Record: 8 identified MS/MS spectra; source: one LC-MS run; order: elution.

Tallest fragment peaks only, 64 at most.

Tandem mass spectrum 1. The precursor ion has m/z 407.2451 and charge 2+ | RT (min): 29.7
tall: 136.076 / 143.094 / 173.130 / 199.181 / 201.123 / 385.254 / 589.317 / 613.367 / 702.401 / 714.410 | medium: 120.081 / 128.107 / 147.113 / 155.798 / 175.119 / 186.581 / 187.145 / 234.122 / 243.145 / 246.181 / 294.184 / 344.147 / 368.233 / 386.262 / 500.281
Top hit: VTLDPLR, very strong
Mods: none
Precursor mass error: +0.1 ppm
Share of listed intensity explained: 41%
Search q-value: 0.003
Protein's organism: Escherichia coli
Assigned peaks:
a2	173.130
y1	175.119
b2	201.123
y3-NH3	368.233
y3	385.254
y4	500.281
y5	613.367
y6	714.410

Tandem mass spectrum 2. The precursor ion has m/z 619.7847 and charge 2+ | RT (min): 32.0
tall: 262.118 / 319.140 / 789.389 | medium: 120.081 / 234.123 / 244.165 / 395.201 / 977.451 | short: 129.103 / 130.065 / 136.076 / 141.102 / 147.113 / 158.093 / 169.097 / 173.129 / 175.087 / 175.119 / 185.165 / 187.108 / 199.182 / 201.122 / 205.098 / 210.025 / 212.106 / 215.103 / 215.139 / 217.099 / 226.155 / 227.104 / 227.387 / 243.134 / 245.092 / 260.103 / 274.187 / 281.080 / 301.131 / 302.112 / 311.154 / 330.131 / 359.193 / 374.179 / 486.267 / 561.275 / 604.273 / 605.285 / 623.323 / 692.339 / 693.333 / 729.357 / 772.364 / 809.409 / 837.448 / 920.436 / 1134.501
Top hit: NFGMPAPEGYR, very strong
Mods: none
Precursor mass error: -0.1 ppm
Share of listed intensity explained: 82%
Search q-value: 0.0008
Protein's organism: Escherichia coli
Assigned peaks:
imm F	120.081
imm Y	136.076
int PA-CO	141.102
y1-NH3	158.093
int PA	169.097
y1	175.119
int FG	205.098
int PE	227.104
a2	234.123
b2-NH3	245.092
b2	262.118
b3-H2O	301.131
b3-NH3	302.112
y5²⁺	311.154
b3	319.140
y3	395.201
y5-NH3	604.273
y6	692.339
y7-NH3	772.364
y7	789.389
y8	920.436
y9	977.451

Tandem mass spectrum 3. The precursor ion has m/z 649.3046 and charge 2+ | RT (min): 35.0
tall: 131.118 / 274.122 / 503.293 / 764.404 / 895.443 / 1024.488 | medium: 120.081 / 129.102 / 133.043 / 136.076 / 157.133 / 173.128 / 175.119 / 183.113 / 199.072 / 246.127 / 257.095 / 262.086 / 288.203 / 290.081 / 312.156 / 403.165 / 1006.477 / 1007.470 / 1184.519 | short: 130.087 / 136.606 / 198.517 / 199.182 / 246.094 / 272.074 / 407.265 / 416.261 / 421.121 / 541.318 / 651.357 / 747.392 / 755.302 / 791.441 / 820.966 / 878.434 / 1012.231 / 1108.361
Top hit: LC(cam)EMNFSQLR, very strong
Mods: carbamidomethylation on C2
Precursor mass error: -0.6 ppm
Share of listed intensity explained: 68%
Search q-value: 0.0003
Protein's organism: Escherichia coli
Assigned peaks:
imm F	120.081
imm C(cam)	133.043
y1	175.119
a2	246.127
int C(cam)E-CO	262.086
b2	274.122
y2	288.203
int C(cam)E	290.081
b3	403.165
y3	416.261
int C(cam)EM	421.121
y4	503.293
y6	764.404
y7	895.443
y8-H2O	1006.477
y8-NH3	1007.470
y8	1024.488
y9	1184.519

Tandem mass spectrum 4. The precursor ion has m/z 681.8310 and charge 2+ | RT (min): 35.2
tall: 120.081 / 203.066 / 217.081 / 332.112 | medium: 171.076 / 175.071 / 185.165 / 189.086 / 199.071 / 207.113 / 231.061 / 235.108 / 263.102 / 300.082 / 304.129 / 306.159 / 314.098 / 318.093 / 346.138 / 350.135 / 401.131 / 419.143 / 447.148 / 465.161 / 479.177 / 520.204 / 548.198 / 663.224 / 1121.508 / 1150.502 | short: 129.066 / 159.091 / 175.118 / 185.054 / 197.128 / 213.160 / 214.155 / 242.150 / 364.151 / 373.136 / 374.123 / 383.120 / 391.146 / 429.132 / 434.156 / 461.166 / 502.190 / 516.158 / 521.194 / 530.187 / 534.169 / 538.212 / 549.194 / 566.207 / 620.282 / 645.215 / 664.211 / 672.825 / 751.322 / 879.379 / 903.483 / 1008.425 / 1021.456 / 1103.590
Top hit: QLLEQMQADMR, strong
Mods: none
Precursor mass error: +3.1 ppm
Share of listed intensity explained: 8%
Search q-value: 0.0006
Protein's organism: Escherichia coli
Assigned peaks:
y1	175.118
a2	214.155
b2	242.150
y2	306.159
y5	620.282
parent-H2O²⁺	672.825
y6	751.322
y7	879.379
y8	1008.425
y9	1121.508

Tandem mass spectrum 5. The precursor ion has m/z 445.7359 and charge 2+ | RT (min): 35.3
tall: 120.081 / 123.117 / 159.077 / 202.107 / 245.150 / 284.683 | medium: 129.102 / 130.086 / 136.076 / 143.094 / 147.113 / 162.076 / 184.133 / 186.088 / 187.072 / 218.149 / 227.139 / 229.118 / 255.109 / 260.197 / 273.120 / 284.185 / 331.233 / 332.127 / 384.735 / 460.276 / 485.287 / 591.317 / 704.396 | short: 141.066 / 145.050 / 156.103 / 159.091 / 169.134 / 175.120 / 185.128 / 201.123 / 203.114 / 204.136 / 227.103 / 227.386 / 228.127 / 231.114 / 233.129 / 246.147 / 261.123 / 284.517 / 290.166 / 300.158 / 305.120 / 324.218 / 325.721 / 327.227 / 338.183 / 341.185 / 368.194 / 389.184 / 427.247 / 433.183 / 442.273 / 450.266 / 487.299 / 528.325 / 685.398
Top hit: DALMEALK, very strong
Mods: none
Precursor mass error: -0.7 ppm
Share of listed intensity explained: 25%
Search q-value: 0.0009
Protein's organism: Escherichia coli
Assigned peaks:
y1-H2O	129.102
y1-NH3	130.086
y1	147.113
a2	159.077
b2	187.072
y2	260.197
b3	300.158
y3	331.233
int MEA	332.127
y4	460.276
y5	591.317
y6	704.396

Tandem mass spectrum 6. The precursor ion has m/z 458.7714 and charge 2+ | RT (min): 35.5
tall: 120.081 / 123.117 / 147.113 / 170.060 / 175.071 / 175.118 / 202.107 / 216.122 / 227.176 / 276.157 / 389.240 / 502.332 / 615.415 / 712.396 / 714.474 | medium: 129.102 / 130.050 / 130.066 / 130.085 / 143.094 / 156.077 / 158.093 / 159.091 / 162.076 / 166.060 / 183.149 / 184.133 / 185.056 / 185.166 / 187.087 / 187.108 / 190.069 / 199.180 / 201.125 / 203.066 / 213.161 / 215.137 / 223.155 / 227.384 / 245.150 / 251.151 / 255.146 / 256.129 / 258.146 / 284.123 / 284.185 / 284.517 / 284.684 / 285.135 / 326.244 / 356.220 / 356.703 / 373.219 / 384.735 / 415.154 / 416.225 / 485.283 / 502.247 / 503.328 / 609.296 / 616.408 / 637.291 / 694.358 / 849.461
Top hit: DSVLLLEK, very strong
Mods: none
Precursor mass error: +0.6 ppm
Share of listed intensity explained: 32%
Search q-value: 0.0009
Protein's organism: Escherichia coli
Assigned peaks:
y1-H2O	129.102
y1-NH3	130.085
y1	147.113
a2	175.071
b2-H2O	185.056
b2	203.066
y2-H2O	258.146
y2	276.157
b3-H2O	284.123
int VLL	326.244
int LLE	356.220
y3	389.240
y4	502.332
y5	615.415
y6	714.474

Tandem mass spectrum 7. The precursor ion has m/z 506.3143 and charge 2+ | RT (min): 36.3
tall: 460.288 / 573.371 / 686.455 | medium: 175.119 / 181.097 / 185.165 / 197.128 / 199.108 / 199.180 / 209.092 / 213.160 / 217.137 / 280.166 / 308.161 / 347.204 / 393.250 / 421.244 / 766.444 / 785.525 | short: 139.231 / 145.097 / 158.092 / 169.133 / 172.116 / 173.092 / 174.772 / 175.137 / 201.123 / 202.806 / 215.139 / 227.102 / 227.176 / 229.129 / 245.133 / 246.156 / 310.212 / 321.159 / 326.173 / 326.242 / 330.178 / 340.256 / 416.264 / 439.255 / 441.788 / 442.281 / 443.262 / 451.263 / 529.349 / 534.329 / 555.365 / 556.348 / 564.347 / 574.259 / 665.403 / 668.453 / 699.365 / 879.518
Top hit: EPVLILTAR, very strong
Mods: none
Precursor mass error: +1.6 ppm
Share of listed intensity explained: 80%
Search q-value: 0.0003
Protein's organism: Escherichia coli
Assigned peaks:
int TA-CO	145.097
y1-NH3	158.092
int PV-CO	169.133
int TA	173.092
y1	175.119
int VL-CO	185.165
int PV	197.128
a2	199.108
int LI-CO	199.180
b2-H2O	209.092
int VL	213.160
int LT	215.139
b2	227.102
int LI	227.176
y2-NH3	229.129
y2	246.156
b3-H2O	308.161
int PVL	310.212
b3	326.173
int VLI	326.242
y3-NH3	330.178
int LIL	340.256
y3	347.204
b4-H2O	421.244
b4	439.255
y8²⁺	441.788
y4-H2O	442.281
y4-NH3	443.262
y4	460.288
b5-H2O	534.329
y5-H2O	555.365
y5-NH3	556.348
y5	573.371
y6	686.455
y7	785.525
Probable co-eluting peptide: MLTTLIYR, charge 2, m/z 505.79; its peaks: b2 245.133, y3 451.263, y4 564.347, y5 665.403, y6 766.444

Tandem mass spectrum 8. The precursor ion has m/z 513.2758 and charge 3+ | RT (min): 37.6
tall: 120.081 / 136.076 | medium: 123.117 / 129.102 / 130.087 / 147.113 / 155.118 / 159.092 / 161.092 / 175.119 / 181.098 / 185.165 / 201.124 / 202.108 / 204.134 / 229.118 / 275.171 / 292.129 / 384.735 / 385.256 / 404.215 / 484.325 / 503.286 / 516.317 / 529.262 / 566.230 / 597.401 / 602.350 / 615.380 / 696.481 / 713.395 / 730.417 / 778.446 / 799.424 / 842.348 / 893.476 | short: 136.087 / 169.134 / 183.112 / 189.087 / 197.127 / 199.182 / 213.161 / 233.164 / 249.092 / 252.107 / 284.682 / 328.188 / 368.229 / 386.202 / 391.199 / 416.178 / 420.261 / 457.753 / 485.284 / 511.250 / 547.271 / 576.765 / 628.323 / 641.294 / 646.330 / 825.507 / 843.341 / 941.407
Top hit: HNEGQFEVLVPLR, very strong
Mods: none
Precursor mass error: +0.5 ppm
Share of listed intensity explained: 27%
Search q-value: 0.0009
Protein's organism: Escherichia coli
Assigned peaks:
imm F	120.081
y1	175.119
b2	252.107
y3-NH3	368.229
y3	385.256
y4	484.325
b5	566.230
y5	597.401
y6	696.481
y7	825.507
b7	842.348
b8	941.407

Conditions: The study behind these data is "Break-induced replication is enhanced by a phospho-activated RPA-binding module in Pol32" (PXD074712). Species listed for the study: Escherichia coli and Saccharomyces cerevisiae. Conditions of this sample: material: recombinant Trx-Pol32 RBM (aa 248-264) fusion protein expressed in E. coli; treatment: in vitro kinase reaction with TAP-tagged Cdc7. Peptides were produced with trypsin as the protease. Instrument: Orbitrap Exploris 480, HCD.